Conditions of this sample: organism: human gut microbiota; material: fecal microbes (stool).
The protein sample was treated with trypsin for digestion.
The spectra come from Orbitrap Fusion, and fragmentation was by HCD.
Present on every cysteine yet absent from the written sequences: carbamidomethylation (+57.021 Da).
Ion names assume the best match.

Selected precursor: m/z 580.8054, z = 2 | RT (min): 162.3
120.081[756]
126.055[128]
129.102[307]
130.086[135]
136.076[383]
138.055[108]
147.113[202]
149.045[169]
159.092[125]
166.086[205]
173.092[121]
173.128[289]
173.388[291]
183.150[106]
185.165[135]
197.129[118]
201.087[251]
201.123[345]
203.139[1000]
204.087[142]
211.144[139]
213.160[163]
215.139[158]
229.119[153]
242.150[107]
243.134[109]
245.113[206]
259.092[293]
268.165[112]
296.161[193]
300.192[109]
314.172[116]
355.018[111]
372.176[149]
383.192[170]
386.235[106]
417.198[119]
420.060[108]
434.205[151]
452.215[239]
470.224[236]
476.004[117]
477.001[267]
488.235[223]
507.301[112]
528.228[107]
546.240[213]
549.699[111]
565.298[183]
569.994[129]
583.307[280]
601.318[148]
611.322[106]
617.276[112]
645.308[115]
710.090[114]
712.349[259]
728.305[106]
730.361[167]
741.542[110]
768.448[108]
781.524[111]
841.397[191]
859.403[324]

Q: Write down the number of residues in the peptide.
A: 11 residues in total.

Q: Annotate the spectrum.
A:
y2	203.139
b2	201.087
b3	314.172
b5	488.235
b6	601.318
b7	730.361
b8	859.403
b3-H2O	296.161
b4-H2O	383.192
b5-H2O	470.224
b6-H2O	583.307
b7-H2O	712.349
b8-H2O	841.397
a2	173.092
int. IEE	372.176
int. SSIE	417.198

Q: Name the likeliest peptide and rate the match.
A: {"EAISSIEEVLA": 0.99}